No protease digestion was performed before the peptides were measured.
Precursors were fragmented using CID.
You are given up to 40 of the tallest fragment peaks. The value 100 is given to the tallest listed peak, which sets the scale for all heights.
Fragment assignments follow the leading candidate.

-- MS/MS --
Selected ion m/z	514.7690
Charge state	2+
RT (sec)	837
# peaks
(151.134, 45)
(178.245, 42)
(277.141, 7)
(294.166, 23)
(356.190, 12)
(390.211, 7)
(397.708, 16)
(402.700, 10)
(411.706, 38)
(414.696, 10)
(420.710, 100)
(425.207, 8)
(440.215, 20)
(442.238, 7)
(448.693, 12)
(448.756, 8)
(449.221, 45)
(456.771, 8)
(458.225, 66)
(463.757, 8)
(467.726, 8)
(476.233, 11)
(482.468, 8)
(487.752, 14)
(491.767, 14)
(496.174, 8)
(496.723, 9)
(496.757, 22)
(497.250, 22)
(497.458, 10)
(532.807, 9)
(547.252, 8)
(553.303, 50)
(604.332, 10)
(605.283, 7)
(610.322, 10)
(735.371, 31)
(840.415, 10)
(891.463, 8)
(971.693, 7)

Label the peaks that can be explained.
b2-NH3 = 277.141; b2 = 294.166; b6++ = 356.190; b7-H2O++ = 411.706; b7++ = 420.710; b3 = 425.207; b8-H2O++ = 440.215; b8++ = 449.221; y5-H2O = 458.225; y5 = 476.233; b4 = 553.303; y6 = 604.332; b5 = 610.322; y7 = 735.371; b7 = 840.415; y8 = 891.463

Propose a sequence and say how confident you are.
HRMKGTEGL - almost certain

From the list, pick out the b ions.
b2, b3, b4, b5, b6, b7 and b8.

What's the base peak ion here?
Identity of m/z 420.710: b7++ - the first 7 residues (HRMKGTE), charge 2+.